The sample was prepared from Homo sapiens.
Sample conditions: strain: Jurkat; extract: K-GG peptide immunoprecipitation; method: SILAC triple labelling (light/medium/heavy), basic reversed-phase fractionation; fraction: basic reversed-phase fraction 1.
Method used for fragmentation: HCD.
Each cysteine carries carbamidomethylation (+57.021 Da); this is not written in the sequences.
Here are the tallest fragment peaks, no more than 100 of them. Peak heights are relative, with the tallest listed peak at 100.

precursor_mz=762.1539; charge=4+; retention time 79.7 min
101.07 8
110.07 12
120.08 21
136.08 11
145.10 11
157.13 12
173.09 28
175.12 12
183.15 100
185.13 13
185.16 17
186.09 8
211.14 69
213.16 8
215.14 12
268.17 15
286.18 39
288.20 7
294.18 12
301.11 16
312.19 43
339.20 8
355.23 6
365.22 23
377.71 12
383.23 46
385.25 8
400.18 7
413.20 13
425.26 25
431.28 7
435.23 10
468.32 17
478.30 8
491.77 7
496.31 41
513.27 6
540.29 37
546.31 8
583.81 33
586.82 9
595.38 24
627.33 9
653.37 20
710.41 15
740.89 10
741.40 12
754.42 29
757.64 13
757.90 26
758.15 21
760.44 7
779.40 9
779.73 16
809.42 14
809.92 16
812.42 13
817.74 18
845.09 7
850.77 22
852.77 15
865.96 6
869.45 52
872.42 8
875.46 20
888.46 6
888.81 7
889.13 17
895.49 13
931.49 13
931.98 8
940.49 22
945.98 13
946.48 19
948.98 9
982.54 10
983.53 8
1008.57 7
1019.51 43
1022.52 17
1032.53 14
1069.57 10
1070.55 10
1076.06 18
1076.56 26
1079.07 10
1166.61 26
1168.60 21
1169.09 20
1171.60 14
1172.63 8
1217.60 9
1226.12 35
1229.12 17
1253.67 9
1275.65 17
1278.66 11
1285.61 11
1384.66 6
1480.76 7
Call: PLTALVDGQIFCLHGGLSPSIDTLDHIR, 99%
Formula: C135H217N37O41S | Intensity explained: 83% | Bond coverage: 23 of 27 | Order taken from the database: P1-L2, G8-Q9, G15-L17
Peaks accounted for:
  183.15 a(2)
  211.14 b(2)
  869.45 y(7)
  383.23 b(4)
  312.19 b(3)
  1019.51 y(18)++
  496.31 b(5)
  286.18 internal LTA
  540.29 y(4)
  1226.12 y(22)++
  583.81 y(10)++
  754.42 y(6)
  173.09 internal TA
  757.90 precursor-NH3++++
  1166.61 y(10)
  1076.56 y(19)++ isotope
  425.26 y(3)
  595.38 b(6)
  365.22 b(4)-H2O
  850.77 y(23)+++
  940.49 b(18)++
  120.08 F immonium
  758.15 precursor-NH3++++ isotope
  1168.60 y(21)++
  653.37 y(5)
  946.48 y(17)++ isotope
  817.74 y(22)+++
  1076.06 y(19)++
  185.16 internal LV-CO
  468.32 a(5)
  1275.65 y(23)++
  779.73 y(21)+++ isotope
  301.11 internal DGQ
  809.92 y(15)++ isotope
  710.41 b(7)
  268.17 internal LTA-H2O
  1032.53 b(20)++
  809.42 y(15)++
  185.13 internal AL
  945.98 y(17)++
  413.20 internal PSID
  757.64 precursor-H2O++++
  931.49 b(18)-H2O++
  895.49 b(9)
  294.18 b(3)-H2O
  175.12 y(1)
  215.14 internal LT
  157.13 internal AL-CO
  110.07 H immonium
  741.40 y(14)++ isotope
  377.71 y(6)++
  145.10 internal TA-CO
  982.54 y(8)
  435.23 y(7)++
  740.89 y(14)++
  1069.57 y(9)
  1217.60 y(22)-NH3++
  627.33 y(11)++
  779.40 y(21)+++
  213.16 internal LV
  385.25 internal TALV
  478.30 b(5)-H2O
  101.07 Q immonium
  931.98 b(18)-NH3++
  186.09 internal GQ
  288.20 y(2)
  491.77 y(8)++
  400.18 internal VDGQ
  1480.76 y(14)
  1008.57 b(10)
  355.23 a(4)
  865.96 y(16)++
  888.46 y(24)+++